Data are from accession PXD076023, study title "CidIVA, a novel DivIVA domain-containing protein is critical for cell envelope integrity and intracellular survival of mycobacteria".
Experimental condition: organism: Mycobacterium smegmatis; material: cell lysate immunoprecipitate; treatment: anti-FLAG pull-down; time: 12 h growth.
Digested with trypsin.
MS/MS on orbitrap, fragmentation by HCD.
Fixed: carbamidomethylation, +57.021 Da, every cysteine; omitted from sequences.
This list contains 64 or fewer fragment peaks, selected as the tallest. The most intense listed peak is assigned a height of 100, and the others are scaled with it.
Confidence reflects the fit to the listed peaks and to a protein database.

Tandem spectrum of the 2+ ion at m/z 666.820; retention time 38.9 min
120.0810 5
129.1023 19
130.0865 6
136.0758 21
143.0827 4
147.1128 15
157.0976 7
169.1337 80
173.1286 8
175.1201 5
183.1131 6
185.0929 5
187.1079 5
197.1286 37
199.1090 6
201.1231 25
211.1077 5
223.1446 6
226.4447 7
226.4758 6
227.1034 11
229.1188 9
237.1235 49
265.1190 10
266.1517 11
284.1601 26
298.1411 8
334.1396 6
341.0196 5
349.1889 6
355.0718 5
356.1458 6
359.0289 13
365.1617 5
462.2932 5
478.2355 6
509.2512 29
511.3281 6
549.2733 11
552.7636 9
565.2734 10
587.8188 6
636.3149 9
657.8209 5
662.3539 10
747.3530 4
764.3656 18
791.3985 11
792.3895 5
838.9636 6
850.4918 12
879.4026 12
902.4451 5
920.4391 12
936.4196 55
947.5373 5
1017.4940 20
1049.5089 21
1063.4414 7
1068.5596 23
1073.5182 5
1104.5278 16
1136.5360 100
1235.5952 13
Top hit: EVSPEEIAEAMK, confident
PTMs: none
Calculated mass: 1331.6279 Da
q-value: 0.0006
Measured neutral mass: 1331.625 Da
Order not fixed by the main ion series: E1-V2, A10-M11
Peak labels: 129.1023 -> y1-H2O, 130.0865 -> y1-NH3, 147.1128 -> y1, 201.1231 -> a2, 211.1077 -> b2-H2O, 229.1188 -> b2, 266.1517 -> int. VSP-H2O, 284.1601 -> int. VSP, 298.1411 -> b3-H2O, 349.1889 -> y3, 356.1458 -> int. PEE, 478.2355 -> y4, 509.2512 -> y9++, 549.2733 -> y5, 552.7636 -> y10++, 657.8209 -> precursor-H2O++, 662.3539 -> y6, 791.3985 -> y7, 920.4391 -> y8, 1017.4940 -> y9, 1104.5278 -> y10